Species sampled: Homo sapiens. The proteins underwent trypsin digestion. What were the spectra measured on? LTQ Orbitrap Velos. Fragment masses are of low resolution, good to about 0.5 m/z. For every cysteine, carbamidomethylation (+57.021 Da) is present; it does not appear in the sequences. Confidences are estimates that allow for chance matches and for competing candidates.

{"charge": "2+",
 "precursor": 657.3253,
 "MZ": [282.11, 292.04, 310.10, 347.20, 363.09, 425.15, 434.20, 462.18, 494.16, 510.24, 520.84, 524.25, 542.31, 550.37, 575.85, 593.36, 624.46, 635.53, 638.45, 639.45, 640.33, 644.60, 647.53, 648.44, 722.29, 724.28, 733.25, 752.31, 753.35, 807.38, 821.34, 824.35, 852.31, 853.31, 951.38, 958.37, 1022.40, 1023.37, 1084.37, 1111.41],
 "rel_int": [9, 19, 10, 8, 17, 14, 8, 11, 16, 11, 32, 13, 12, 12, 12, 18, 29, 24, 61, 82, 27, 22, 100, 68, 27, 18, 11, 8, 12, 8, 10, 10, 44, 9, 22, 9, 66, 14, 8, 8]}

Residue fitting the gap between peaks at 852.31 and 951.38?
The spacing of 99.07 matches valine (V), whose residue mass is 99.07.

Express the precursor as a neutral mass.
With 1.00728 as the proton mass, (m/z − 1.00728) × 2 = 1312.636 Da.

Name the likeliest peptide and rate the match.
YQAVQEAVEDR(+6), near certain

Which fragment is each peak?
1022.40 y9+, 852.31 y7+, 951.38 y8+, 292.04 b2+, 724.28 y6+, 363.09 b3+, 1023.37 y9+ isotope, 425.15 y3+, 524.25 y4+, 575.85 y10++, 462.18 b4+, 853.31 y7+ isotope, 434.20 a4+

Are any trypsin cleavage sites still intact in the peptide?
Missed cleavages: none.

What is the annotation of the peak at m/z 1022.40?
Ion y9+ is the peak at m/z 1022.40: the last 9 residues (AVQEAVEDR), charge 1+.

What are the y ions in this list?
y3, y4, y6, y7, y8, y9 and y10.

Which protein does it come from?
Utrophin (UTRN, P46939), residues 886 to 896.